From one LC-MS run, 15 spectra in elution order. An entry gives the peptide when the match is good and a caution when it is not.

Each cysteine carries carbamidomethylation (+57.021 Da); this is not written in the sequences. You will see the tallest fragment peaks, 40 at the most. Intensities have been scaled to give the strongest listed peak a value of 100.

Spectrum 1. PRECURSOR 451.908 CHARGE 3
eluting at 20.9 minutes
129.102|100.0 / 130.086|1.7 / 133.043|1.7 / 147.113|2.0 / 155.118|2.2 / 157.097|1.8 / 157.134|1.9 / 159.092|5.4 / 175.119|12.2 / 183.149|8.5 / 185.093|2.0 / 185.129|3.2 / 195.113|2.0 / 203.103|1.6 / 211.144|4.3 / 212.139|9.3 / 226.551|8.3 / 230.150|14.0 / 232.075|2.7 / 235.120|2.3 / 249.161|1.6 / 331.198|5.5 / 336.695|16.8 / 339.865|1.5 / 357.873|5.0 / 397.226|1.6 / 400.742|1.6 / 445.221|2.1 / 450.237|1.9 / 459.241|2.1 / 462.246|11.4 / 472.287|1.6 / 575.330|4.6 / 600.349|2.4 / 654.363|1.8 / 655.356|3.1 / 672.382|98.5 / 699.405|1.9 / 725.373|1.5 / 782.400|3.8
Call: KVACIGAWHPSK
Chance of being right: 90%
Modifications: only the fixed ones
Bonds covered: 5 of 11
Neutral mass: 1352.702 Da
What each peak is:
y1-H2O 129.10
y1-NH3 130.09
imm(C(cam)) 133.04
y1 147.11
y3-H2O++ 157.10
imm(W) 159.09
b2-NH3 211.14
y3 331.20
b4 459.24
y6 725.37
y7 782.40

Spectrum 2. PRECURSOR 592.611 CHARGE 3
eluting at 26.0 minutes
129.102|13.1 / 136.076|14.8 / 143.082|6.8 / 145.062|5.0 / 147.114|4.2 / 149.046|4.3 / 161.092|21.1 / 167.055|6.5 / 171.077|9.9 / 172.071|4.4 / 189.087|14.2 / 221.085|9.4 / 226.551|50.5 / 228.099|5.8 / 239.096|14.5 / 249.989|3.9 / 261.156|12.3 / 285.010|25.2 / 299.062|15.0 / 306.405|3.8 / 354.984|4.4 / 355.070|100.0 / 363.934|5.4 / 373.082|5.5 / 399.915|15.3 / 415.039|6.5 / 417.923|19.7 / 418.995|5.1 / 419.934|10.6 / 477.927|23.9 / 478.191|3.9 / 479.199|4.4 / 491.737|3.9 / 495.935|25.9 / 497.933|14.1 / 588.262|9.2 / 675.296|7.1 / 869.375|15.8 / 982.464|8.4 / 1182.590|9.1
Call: TSGNYATVIGHSPDDNK
Chance of being right: 99%
Modifications: none
Bonds covered: 8 of 16
Neutral mass: 1774.811 Da
What each peak is:
y1-H2O 129.10
imm(Y) 136.08
y1 147.11
a2 161.09
b2-H2O 171.08
b2 189.09
b3-H2O 228.10
y2 261.16
y9++ 491.74
y5 588.26
y6 675.30
y8 869.38
y9 982.46
y11 1182.59

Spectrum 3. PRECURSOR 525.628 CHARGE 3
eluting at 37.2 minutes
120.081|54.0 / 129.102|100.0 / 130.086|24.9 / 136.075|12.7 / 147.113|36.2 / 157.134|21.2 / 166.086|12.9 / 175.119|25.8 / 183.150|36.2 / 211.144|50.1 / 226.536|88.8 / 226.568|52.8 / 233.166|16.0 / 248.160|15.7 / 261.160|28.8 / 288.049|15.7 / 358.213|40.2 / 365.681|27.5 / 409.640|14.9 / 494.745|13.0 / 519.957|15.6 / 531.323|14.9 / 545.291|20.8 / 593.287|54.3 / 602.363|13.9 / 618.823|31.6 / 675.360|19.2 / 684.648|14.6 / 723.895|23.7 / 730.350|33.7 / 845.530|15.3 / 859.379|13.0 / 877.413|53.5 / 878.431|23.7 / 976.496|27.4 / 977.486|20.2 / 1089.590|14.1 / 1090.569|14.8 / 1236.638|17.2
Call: KPLFLVFHGGSGSTK
Chance of being right: 99%
Modifications: none
Bonds covered: 10 of 14
Neutral mass: 1573.862 Da
What each peak is:
imm(F) 120.08
y1-H2O 129.10
y1-NH3 130.09
y1 147.11
int PL-CO 183.15
int PL 211.14
int LF-CO 233.17
y2 248.16
int LF 261.16
int PLF 358.21
y8++ 365.68
parent-NH3+++ 519.96
y11++ 545.29
y7 593.29
y12++ 618.82
y13++ 675.36
y14++ 723.90
y8 730.35
b7 845.53
y9 877.41
y10 976.50
y11 1089.59
y12 1236.64

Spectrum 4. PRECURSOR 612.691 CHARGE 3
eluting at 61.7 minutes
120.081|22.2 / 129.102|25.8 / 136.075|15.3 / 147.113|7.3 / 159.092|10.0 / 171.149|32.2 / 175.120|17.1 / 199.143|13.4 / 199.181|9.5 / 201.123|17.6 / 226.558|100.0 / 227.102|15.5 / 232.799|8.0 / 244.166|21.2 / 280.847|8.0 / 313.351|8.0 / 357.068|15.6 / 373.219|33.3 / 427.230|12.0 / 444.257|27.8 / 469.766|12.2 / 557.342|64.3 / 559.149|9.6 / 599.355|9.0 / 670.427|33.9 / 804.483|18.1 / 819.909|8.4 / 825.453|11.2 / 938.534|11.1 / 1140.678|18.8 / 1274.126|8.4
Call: IDPEIKGTQALILAPTR
Chance of being right: 90%
Modifications: none
Bonds covered: 7 of 16
Neutral mass: 1835.051 Da
What each peak is:
y1 175.12
a2 201.12
y3 373.22
y4-NH3 427.23
y4 444.26
y5 557.34
y6 670.43
y15++ 804.48
y11 1140.68

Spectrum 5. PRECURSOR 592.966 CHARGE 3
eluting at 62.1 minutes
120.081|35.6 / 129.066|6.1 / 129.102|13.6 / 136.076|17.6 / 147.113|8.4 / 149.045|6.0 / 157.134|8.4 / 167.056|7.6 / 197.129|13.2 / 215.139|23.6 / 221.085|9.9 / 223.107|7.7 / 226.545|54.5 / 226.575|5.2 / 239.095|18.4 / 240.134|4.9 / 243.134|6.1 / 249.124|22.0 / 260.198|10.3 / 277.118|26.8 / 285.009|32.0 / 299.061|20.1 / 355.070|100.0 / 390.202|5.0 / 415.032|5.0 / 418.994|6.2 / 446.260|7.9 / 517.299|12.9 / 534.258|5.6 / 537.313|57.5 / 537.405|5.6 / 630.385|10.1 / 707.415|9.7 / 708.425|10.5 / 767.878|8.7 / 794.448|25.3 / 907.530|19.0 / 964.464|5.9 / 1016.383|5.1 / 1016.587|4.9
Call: EISYMHSEGILAGELK
Chance of being right: 90%
Modifications: none
Bonds covered: 6 of 15
Neutral mass: 1775.876 Da
What each peak is:
y1-H2O 129.10
imm(Y) 136.08
y1 147.11
a2 215.14
b2 243.13
y2 260.20
y4 446.26
y5 517.30
y6 630.39
y14++ 767.88

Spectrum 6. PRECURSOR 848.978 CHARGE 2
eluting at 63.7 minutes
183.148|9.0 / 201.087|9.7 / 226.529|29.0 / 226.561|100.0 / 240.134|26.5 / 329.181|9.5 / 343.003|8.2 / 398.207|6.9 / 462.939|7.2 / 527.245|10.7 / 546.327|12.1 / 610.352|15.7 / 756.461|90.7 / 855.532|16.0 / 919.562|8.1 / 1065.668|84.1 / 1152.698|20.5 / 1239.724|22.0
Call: GTVAESSPIVPISAQLK
Chance of being right: 90%
Modifications: none
Bonds covered: 7 of 16
Neutral mass: 1695.941 Da
What each peak is:
int AE 201.09
b3-H2O 240.13
b4 329.18
b6-H2O 527.25
y5 546.33
int PISAQL 610.35
y7 756.46
y8 855.53
y10 1065.67
y11 1152.70
y12 1239.72

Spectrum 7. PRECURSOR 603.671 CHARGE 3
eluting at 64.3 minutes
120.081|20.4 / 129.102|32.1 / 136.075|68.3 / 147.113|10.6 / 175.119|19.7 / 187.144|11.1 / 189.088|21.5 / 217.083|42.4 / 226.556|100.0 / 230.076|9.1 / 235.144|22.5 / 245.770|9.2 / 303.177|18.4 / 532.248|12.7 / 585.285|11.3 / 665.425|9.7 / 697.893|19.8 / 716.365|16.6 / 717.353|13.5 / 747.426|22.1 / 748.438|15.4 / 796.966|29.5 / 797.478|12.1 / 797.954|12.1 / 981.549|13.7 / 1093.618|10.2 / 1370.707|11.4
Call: SEVVGRPLAALLANDGAR
Chance of being right: 90%
Modifications: none
Bonds covered: 7 of 17
Neutral mass: 1807.991 Da
What each peak is:
y1 175.12
a2 189.09
b2 217.08
y3 303.18
y5 532.25
y6-H2O 585.29
y14++ 697.89
y7 716.37
y15++ 747.43
y16++ 796.97
b11 1093.62

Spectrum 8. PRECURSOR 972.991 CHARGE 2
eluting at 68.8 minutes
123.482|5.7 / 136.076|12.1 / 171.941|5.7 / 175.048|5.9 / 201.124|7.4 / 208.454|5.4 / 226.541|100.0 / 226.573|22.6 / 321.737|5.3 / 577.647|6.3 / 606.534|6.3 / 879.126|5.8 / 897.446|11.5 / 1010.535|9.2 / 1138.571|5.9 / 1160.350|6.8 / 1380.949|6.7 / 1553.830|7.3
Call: EVYTSNLQLGGTQIMYK
Chance of being right: 90%
Modifications: none
Bonds covered: 4 of 16
Neutral mass: 1943.967 Da
What each peak is:
imm(Y) 136.08
a2 201.12
y8 897.45
y9 1010.54
y10 1138.57
y14 1553.83

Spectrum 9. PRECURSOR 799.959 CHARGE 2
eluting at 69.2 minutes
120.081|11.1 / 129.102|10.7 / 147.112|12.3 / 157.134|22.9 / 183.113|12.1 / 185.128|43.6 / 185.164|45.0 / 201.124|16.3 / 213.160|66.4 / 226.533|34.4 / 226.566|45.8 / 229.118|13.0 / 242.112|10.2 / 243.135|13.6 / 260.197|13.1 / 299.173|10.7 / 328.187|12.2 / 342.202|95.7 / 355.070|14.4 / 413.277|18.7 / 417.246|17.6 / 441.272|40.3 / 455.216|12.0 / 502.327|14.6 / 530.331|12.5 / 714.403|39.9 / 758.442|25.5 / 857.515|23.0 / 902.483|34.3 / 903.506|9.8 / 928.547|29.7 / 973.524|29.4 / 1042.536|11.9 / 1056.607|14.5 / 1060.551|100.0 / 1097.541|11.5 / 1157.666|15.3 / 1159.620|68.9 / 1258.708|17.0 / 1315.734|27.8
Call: ALVGTTQAVDIIGGGVK
Chance of being right: 99%
Modifications: none
Bonds covered: 11 of 16
Neutral mass: 1597.903 Da
What each peak is:
y1-H2O 129.10
y1 147.11
a2 157.13
b2 185.13
int QAV 299.17
int VDI 328.19
y5 417.25
y6 530.33
y8 758.44
y9 857.52
y10 928.55
y11 1056.61
y12 1157.67
y13 1258.71
y14 1315.73
Likely co-fragmented peptide: VLEVVSATSPDIELK (2+, m/z 800.45): b2 213.16, y2 260.20, b3 342.20, b4 441.27, y4 502.33, y6 714.40, y8 902.48, y9 973.52, y10 1060.55, y11 1159.62

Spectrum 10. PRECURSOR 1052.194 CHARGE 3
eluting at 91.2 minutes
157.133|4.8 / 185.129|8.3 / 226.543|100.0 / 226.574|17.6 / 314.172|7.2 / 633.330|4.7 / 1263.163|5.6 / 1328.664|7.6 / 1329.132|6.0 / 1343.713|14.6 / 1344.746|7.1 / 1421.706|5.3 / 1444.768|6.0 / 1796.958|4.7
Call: LAEWMADNEVTVTHLTPAMGQLLSAQATR
Chance of being right: 60%
Competing matches: anything else (confidence 40%)
Neutral mass: 3153.560 Da
What each peak is:
a2 157.13
b2 185.13
b3 314.17
y6 633.33
y13 1343.71
y14 1444.77

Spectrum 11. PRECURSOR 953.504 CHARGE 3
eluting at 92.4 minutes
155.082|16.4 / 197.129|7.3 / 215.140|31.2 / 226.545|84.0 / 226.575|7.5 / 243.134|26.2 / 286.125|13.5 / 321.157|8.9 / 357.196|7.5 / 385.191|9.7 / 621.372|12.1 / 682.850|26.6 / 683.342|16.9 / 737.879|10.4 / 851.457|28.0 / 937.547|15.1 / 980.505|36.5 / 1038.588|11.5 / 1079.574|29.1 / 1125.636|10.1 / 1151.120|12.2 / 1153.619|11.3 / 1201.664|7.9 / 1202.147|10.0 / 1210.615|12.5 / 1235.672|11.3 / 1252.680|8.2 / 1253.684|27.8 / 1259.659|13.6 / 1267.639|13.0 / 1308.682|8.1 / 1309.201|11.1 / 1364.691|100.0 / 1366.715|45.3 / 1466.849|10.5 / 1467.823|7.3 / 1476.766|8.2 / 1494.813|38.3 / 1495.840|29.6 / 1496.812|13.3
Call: ELVDTPIRVTEIQPGMVETEFSIVR
Chance of being right: 90%
Modifications: none
Bonds covered: 10 of 24
Neutral mass: 2857.490 Da
What each peak is:
int PG 155.08
a2 215.14
b2 243.13
int PGM 286.13
int PGMV 385.19
y5 621.37
y12++ 682.85
y13-H2O++ 737.88
y7 851.46
y8 980.51
y9 1079.57
y20++ 1151.12
y10 1210.62
b11-H2O 1235.67
b11 1253.68
y11 1267.64
y23++ 1308.68
y12 1364.69
b13 1494.81

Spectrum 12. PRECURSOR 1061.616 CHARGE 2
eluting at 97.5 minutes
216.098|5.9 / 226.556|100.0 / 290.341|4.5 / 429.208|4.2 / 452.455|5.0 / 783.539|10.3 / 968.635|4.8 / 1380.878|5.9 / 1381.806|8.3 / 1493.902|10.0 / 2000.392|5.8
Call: NTNVTVLGAGGGIGQPLSLLLK
Chance of being right: 60%
Competing matches: anything else (confidence 40%)
Neutral mass: 2121.217 Da
What each peak is:
b2 216.10
b4 429.21
y7 783.54
y16 1493.90

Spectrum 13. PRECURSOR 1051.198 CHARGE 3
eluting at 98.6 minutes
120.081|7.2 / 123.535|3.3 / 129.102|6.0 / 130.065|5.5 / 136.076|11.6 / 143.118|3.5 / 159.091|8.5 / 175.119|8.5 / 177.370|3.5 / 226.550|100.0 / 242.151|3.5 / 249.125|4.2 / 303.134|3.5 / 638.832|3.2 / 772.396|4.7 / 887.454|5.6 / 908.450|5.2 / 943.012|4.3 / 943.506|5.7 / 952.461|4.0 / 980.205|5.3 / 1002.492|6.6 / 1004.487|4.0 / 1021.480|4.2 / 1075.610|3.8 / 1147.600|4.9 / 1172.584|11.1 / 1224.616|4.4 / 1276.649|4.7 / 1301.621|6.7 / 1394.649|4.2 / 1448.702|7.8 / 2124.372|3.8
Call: RTLSSATQTSIEIDSLFEGIDFYTSLTR
Chance of being right: 60%
Competing matches: anything else (confidence 40%)
Neutral mass: 3150.572 Da
What each peak is:
imm(F) 120.08
imm(Y) 136.08
y1 175.12
y13-H2O++ 772.40
y7 887.45
y8 1002.49
y10 1172.58
y11 1301.62
y12 1448.70

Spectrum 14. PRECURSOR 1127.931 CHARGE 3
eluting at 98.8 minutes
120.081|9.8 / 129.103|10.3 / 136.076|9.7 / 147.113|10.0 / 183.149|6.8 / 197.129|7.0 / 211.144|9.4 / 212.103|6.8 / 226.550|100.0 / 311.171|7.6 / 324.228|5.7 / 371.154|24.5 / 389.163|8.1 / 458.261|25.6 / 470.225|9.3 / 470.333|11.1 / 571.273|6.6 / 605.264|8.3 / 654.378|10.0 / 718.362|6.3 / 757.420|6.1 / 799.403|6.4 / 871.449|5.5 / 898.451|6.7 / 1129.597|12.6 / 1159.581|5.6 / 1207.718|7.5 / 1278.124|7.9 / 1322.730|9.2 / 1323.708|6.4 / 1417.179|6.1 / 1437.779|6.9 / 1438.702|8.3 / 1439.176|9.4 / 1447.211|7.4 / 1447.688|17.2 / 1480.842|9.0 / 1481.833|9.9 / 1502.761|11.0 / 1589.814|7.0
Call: QGQYQPLSMEIQVPIIYAGVNGLLDPVPVDK
Chance of being right: 60%
Competing matches: anything else (confidence 40%)
Neutral mass: 3380.771 Da
What each peak is:
y1-H2O 129.10
imm(Y) 136.08
y1 147.11
y4 458.26
b5 605.26
y6 654.38
y13 1322.73

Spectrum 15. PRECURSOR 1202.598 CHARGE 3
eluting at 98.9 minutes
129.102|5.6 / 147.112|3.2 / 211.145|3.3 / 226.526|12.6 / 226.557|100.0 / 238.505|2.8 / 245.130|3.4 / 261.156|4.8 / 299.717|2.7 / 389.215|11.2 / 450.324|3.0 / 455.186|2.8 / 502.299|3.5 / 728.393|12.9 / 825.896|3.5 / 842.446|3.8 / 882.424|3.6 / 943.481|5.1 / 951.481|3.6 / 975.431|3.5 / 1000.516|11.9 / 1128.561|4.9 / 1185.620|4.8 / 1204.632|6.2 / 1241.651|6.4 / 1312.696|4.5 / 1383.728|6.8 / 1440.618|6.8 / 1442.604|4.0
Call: DLLGTYNFDGENTPIIMGSALAALQGTNPEIGANK
Chance of being right: 90%
Modifications: none
Bonds covered: 13 of 34
Neutral mass: 3604.772 Da
What each peak is:
y1-H2O 129.10
y1 147.11
y2 261.16
y4 389.22
y5 502.30
y7 728.39
y8 842.45
y9 943.48
y10 1000.52
y11 1128.56
y12 1241.65
y13 1312.70
y14 1383.73
b13 1440.62

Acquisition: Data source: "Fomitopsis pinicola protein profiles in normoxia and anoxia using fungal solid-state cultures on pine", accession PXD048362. The sample originates from Fomitopsis pinicola. Protein cleavage by trypsin. The experiment used Orbitrap Exploris 480 as its mass spectrometer.